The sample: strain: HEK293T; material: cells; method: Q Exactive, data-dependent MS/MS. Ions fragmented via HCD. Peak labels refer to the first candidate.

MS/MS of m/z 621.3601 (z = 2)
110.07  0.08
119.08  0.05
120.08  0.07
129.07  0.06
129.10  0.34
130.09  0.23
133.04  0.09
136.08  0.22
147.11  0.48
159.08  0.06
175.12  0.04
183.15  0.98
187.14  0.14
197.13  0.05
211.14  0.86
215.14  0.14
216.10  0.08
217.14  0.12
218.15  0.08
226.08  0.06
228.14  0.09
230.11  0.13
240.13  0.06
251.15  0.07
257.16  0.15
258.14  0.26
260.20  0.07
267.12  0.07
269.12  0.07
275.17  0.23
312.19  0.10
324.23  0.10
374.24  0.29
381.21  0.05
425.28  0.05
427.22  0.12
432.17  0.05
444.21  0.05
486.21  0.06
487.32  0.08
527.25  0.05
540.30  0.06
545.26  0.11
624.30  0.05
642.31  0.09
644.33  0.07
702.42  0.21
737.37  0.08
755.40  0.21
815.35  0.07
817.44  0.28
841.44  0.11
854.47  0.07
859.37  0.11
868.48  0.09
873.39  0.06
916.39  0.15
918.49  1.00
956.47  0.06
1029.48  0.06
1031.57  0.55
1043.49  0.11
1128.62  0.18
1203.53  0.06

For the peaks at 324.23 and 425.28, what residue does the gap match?
The gap is 101.05, which matches threonine (T), residue mass 101.05.

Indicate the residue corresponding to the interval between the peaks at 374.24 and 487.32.
The gap amounts to 113.08; the matching residue is leucine or isoleucine (L/I) at residue mass 113.08.

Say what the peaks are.
y1-18 (129.10) | y1-17 (130.09) | y1 (147.11) | a2 (183.15) | int(LT-28) (187.14) | int(LT-18) (197.13) | b2 (211.14) | int(LT) (215.14) | int(SQ) (216.10) | int(VQ) (228.14) | y2-18 (257.16) | y2-17 (258.14) | y2 (275.17) | int(PLT) (312.19) | b3 (324.23) | y3 (374.24) | b4 (425.28) | int(PLTD) (427.22) | int(TDSQ) (432.17) | int(DSQI) (444.21) | y4 (487.32) | b5 (540.30) | int(PLTDSQ) (642.31) | y6 (702.42) | b7 (755.40) | y7 (817.44) | b8 (868.48) | y8 (918.49) | y9 (1031.57) | y10 (1128.62)

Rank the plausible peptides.
LPLTDSQIVQK
Estimated probability: 0.99

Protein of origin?
Apoptotic chromatin condensation inducer in the nucleus (ACIN1, Q9UKV3), residues 1227 to 1237.

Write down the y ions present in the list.
y1, y2, y3, y4, y6, y7, y8, y9 and y10.